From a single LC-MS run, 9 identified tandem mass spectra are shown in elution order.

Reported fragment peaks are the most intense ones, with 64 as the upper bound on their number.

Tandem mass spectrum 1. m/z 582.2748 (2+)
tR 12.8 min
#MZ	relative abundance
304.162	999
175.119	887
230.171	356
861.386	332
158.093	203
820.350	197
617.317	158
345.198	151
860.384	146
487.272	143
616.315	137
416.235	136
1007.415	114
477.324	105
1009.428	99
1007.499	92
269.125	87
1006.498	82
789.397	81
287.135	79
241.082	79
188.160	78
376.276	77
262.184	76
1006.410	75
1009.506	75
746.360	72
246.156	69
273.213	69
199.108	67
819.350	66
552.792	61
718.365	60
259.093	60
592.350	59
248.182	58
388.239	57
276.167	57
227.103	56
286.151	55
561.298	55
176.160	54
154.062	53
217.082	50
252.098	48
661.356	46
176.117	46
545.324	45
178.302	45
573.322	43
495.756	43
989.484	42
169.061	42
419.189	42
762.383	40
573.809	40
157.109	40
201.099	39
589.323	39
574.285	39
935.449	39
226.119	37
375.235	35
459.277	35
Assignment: (+229.16)-DAAEEDER [99%]
Modifications: a TMT 6/10/11-plex tag on the N-terminus
Protein: Protein bassoon (Bsn, O88737)
Observed mass: 1162.535 Da
Peak labels: 304.16 y2, 175.12 y1, 230.17 whole tag, 158.09 y1-NH3, 345.20 b1, 860.38 b6, 487.27 b3, 616.32 b4, 416.24 b2, 287.14 y2-NH3, 241.08 int(EE-H2O), 819.35 y7, 259.09 int(EE), 388.24 a2, 286.15 y2-H2O, 419.19 y3, 157.11 y1-H2O, 459.28 a3

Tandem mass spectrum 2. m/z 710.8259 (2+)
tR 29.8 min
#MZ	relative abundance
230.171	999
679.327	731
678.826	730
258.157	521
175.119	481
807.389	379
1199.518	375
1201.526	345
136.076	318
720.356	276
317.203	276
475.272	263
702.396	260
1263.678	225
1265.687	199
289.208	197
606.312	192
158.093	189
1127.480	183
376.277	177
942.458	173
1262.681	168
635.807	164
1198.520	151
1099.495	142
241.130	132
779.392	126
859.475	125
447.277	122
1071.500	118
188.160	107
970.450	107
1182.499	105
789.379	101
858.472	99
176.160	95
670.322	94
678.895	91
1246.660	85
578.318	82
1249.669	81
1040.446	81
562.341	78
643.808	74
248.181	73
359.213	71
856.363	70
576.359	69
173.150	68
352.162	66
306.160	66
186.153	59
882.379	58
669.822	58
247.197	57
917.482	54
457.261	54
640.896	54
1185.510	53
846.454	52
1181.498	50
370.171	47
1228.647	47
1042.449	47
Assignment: (+229.16)-SGTMNSYEM(+15.99)R [99%]
Modifications: a TMT 6/10/11-plex tag on the N-terminus and oxidation on M9
Protein: Calpain-2 catalytic subunit (Capn2, O08529)
Observed mass: 1419.637 Da
Peak labels: 230.17 whole tag, 679.33 p-CH4SO^2 13C, 678.83 p-CH4SO^2, 258.16 y2-CH4SO, 175.12 y1, 807.39 b6, 136.08 imm. Y, 720.36 b5, 317.20 b1, 475.27 b3, 289.21 a1, 606.31 b4, 158.09 y1-NH3, 942.46 a7, 1099.50 b8, 779.39 a6, 447.28 a3, 1071.50 a8, 970.45 b7, 789.38 b6-H2O, 578.32 a4, 1040.45 y9-CH4SO, 882.38 y7-CH4SO, 457.26 b3-H2O

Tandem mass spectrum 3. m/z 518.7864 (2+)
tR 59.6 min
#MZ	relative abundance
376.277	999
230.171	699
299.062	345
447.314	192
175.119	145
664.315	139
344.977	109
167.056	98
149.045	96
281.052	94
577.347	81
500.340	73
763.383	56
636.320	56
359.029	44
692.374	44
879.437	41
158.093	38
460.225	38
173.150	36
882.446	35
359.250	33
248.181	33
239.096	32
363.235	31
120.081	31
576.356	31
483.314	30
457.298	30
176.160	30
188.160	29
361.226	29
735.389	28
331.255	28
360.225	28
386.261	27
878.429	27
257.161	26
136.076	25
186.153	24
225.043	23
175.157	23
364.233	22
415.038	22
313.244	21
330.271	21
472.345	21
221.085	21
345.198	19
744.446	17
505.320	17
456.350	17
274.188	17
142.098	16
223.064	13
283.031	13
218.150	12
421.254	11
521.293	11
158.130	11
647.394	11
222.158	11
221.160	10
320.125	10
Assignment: (+229.16)-DDGFVVR [90%]
Modifications: a TMT 6/10/11-plex tag on the N-terminus
Protein: E3 ubiquitin-protein ligase MYCBP2 (Mycbp2, Q7TPH6)
Observed mass: 1035.558 Da
Peak labels: 230.17 whole tag, 175.12 y1, 664.32 b4, 577.35 y5, 763.38 b5, 636.32 a4, 692.37 y6, 158.09 y1-NH3, 460.23 b2, 120.08 imm. F, 735.39 a5, 257.16 y2-NH3, 345.20 b1, 274.19 y2

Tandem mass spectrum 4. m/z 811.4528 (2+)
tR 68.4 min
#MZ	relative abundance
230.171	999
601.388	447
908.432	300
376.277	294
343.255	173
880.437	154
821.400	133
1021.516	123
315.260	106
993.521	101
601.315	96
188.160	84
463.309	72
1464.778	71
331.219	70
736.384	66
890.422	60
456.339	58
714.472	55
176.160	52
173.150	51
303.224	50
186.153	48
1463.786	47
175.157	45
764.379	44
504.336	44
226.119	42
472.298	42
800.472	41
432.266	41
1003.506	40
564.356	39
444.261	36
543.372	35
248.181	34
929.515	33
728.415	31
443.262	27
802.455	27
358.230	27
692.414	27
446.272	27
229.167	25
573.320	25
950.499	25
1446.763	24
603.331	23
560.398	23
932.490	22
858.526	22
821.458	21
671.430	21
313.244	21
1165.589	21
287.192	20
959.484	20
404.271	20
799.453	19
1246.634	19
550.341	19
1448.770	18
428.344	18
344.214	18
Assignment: (+229.16)-LEQQAC(+57.02)LSSK(+229.16) [99%]
Modifications: a TMT 6/10/11-plex tag on the N-terminus, carbamidomethylation on C6 and a TMT 6/10/11-plex tag on K10
Protein: Testican-2 (Spock2, Q9ER58)
Observed mass: 1620.891 Da
Peak labels: 230.17 whole tag, 376.28 y1, 343.26 b1, 315.26 a1, 463.31 y2, 472.30 b2, 728.42 b4, 802.46 p-H2O^2, 959.48 b6, 799.45 b5, 1246.63 b9, 550.34 y3
Looks chimeric with: (+229.16)-LLSQEEQTSK(+229.16), 2+, precursor 810.97. Ions: 456.34 b2, 543.37 b3, 564.36 y3, 671.43 b4, 692.41 y4, 800.47 b5, 821.46 y5, 929.52 b6, 950.50 y6, 1165.59 y8

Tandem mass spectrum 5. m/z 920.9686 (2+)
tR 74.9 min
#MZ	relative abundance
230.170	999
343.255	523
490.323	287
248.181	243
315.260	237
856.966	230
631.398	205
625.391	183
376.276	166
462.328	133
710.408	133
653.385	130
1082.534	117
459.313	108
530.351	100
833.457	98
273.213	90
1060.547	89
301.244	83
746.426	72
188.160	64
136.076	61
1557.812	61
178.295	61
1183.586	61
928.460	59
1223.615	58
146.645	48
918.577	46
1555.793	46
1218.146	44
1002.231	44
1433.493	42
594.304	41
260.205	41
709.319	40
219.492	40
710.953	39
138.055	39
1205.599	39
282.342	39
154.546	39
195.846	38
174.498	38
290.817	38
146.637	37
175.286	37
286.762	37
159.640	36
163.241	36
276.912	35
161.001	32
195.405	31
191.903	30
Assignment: (+229.16)-LFYGM(+15.99)SSDTAM(+15.99)K(+229.16) [90%]
Modifications: a TMT 6/10/11-plex tag on the N-terminus, oxidation on M5, oxidation on M11 and a TMT 6/10/11-plex tag on K12
Protein: GMP reductase 1 (Gmpr, Q9DCZ1)
Observed mass: 1839.923 Da
Peak labels: 230.17 whole tag, 343.26 b1, 490.32 b2, 315.26 a1, 631.40 y4-CH4SO, 625.39 a3, 376.28 y1, 462.33 a2, 710.41 b4, 653.39 b3, 1082.53 b8-CH4SO, 459.31 y2-CH4SO, 530.35 y3-CH4SO, 833.46 y6-CH4SO, 746.43 y5-CH4SO, 136.08 imm. Y, 1183.59 b9-CH4SO

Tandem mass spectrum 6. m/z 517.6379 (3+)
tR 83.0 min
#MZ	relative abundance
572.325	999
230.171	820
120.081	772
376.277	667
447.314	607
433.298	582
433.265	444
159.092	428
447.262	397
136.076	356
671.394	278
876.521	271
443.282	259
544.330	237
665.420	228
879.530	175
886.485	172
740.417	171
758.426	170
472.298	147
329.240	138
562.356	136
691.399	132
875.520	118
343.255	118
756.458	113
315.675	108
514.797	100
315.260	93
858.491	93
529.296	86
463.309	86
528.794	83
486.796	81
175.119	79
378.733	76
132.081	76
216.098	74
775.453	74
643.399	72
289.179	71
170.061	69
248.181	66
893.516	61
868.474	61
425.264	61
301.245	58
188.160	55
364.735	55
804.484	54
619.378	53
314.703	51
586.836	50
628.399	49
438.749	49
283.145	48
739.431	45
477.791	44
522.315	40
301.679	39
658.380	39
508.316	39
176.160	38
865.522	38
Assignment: (+229.16)-VNEVSQFAAK(+229.16) [99%]
Modifications: a TMT 6/10/11-plex tag on the N-terminus and a TMT 6/10/11-plex tag on K10
Protein: Spectrin alpha chain, non-erythrocytic 1 (Sptan1, P16546)
Observed mass: 1549.892 Da
Peak labels: 572.33 b3, 230.17 whole tag, 120.08 imm. F, 376.28 y1, 447.31 y2, 671.39 b4, 443.28 b2, 544.33 a3, 665.42 y4, 886.49 b6, 740.42 b5-H2O, 758.43 b5, 329.24 b1, 858.49 a6, 216.10 int(SQ), 643.40 a4, 868.47 b6-H2O, 301.25 a1
Looks chimeric with: (+229.16)-RIEQHYFEDWGK(+229.16), 4+, precursor 517.28. Ions: 433.30 y2, 619.38 y3, 628.40 b3, 756.46 b4, 893.52 b5

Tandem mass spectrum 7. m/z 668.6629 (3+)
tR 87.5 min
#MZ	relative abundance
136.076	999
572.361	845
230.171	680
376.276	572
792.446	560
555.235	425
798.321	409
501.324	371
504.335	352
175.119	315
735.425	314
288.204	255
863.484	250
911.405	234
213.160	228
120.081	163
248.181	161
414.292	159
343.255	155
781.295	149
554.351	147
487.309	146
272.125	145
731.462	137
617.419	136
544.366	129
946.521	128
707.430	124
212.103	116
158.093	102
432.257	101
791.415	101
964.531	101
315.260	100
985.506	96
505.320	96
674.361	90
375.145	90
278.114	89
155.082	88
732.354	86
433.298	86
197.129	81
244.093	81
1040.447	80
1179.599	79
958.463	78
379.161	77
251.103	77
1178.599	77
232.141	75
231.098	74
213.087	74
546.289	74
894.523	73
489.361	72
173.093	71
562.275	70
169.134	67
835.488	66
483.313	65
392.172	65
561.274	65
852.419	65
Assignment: (+229.16)-LASAYGATELQDYC(+57.02)GR [99%]
Modifications: a TMT 6/10/11-plex tag on the N-terminus and carbamidomethylation on C14
Protein: Galectin-3-binding protein (Lgals3bp, Q07797)
Observed mass: 2002.967 Da
Peak labels: 136.08 imm. Y, 572.36 b4, 230.17 whole tag, 792.45 b6, 555.24 y4, 798.32 y6, 501.32 b3, 175.12 y1, 735.43 b5, 863.48 b7, 911.41 y7, 414.29 b2, 343.26 b1, 781.30 y6-NH3, 554.35 b4-H2O, 544.37 a4, 946.52 b8-H2O, 707.43 a5, 158.09 y1-NH3, 964.53 b8, 315.26 a1, 375.15 y3-NH3, 155.08 int(AT-H2O), 244.09 int(QD), 1040.45 y8, 379.16 int(SAYG), 232.14 y2, 231.10 int(TE), 213.09 int(TE-H2O), 173.09 int(AT), 835.49 a7, 483.31 b3-H2O, 392.17 y3

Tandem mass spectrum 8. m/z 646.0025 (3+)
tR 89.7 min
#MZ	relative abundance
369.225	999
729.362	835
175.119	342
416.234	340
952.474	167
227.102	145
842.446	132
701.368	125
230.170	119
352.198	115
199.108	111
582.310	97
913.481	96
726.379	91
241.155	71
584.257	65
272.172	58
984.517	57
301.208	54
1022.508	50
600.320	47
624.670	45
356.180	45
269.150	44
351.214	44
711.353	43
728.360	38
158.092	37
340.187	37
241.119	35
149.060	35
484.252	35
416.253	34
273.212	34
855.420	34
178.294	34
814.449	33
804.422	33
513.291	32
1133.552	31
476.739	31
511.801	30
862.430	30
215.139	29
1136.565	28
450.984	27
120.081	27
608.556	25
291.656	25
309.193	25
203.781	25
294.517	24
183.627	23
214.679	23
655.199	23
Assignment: (+229.16)-ADPSELAAPELEDPPR [99%]
Modifications: a TMT 6/10/11-plex tag on the N-terminus
Protein: Calcium uptake protein 3, mitochondrial (Micu3, Q9CTY5)
Observed mass: 1934.986 Da
Peak labels: 369.23 y3, 729.36 b5, 175.12 y1, 416.23 b2, 952.47 y8, 227.10 int(PE), 842.45 b6, 701.37 a5, 230.17 whole tag, 352.20 y3-NH3, 199.11 int(PE-CO), 582.31 b4-H2O, 913.48 b7, 726.38 y6, 584.26 int(PELED), 272.17 y2, 984.52 b8, 301.21 b1, 600.32 b4, 351.21 y3-H2O, 711.35 b5-H2O, 158.09 y1-NH3, 340.19 int(PEL), 484.25 y4, 273.21 a1, 855.42 y7, 814.45 a6, 513.29 b3, 476.74 y8^2

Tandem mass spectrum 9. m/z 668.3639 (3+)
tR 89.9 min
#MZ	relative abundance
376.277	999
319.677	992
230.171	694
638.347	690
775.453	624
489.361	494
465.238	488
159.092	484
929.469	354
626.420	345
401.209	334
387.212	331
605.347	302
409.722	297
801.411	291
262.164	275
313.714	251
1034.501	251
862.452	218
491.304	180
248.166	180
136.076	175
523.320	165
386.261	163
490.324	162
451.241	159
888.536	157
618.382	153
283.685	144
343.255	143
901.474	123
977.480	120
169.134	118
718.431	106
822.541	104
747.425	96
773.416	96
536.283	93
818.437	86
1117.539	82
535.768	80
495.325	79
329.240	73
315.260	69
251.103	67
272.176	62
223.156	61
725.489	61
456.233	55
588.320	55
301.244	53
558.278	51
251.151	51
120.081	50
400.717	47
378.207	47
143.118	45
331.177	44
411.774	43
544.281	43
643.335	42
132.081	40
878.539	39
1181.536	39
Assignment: (+229.16)-VGHDYQWIGLNDK(+229.16) [99%]
Modifications: a TMT 6/10/11-plex tag on the N-terminus and a TMT 6/10/11-plex tag on K13
Protein: Versican core protein (Vcan, Q62059)
Observed mass: 2002.070 Da
Peak labels: 376.28 y1, 319.68 b4^2, 230.17 whole tag, 638.35 b4, 775.45 y5, 465.24 b6^2, 159.09 imm. W, 929.47 b6, 401.21 b5^2, 605.35 y3, 801.41 b5, 262.16 b3^2, 491.30 y2, 136.08 imm. Y, 523.32 b3, 386.26 b2, 888.54 y6, 901.47 a6, 718.43 y4, 773.42 a5, 495.33 a3, 329.24 b1, 456.23 b6-H2O^2, 588.32 y3-NH3, 301.24 a1, 558.28 b7^2, 643.34 b9^2

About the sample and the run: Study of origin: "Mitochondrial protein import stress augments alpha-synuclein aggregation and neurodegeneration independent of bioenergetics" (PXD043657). The sample is from Mus musculus. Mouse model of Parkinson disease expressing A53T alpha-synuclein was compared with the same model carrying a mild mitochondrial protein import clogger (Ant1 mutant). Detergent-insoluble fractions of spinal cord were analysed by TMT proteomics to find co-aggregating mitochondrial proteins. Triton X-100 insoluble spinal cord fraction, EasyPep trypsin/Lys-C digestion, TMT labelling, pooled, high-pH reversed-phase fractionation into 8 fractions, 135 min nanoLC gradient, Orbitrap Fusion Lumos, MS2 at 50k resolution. Sample conditions: material: spinal cord, Triton X-100 insoluble fraction; extract: 0.5% Triton X-100 insoluble fraction. The protease here was trypsin. The instrument was Orbitrap Fusion Lumos.